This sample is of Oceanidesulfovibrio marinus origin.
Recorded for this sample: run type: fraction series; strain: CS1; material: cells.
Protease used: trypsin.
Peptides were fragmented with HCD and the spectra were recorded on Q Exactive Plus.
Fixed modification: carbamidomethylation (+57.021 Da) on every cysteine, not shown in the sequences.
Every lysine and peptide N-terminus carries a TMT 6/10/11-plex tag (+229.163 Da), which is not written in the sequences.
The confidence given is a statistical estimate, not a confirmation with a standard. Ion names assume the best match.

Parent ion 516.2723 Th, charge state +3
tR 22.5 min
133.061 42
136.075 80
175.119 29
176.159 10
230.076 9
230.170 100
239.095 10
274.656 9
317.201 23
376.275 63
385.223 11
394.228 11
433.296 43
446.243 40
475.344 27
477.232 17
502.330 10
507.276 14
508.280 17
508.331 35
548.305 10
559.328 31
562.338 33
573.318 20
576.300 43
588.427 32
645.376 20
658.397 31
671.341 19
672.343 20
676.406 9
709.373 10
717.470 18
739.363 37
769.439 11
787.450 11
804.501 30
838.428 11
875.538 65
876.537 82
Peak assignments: {"immonium Y": 136.075, "tag ion": 230.170, "b1": 317.201, "y1": 376.275, "y2": 433.296, "b2": 477.232, "a3": 548.305, "y3": 562.338, "b3": 576.300, "y4-CH4SO": 645.376, "y4": 709.373, "b4": 739.363, "b5": 838.428}
Ranked matches:
1. SCVYVM[Oxidation]EGK: very strong, 99%
Chemical formula: C61[13C]8H113N13[15N]2O20S2
Calculated monoisotopic mass: 1545.7937 Da
Error: +0.9 ppm
Explained intensity: 43%
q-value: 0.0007
Protein: Chaperone protein DnaK (dnaK, A0A6P1ZEN0)
Position in protein: 14-22
Organism: Oceanidesulfovibrio marinus
Peptide ends: one end was not made by the enzyme
Residues whose order the peaks leave open: none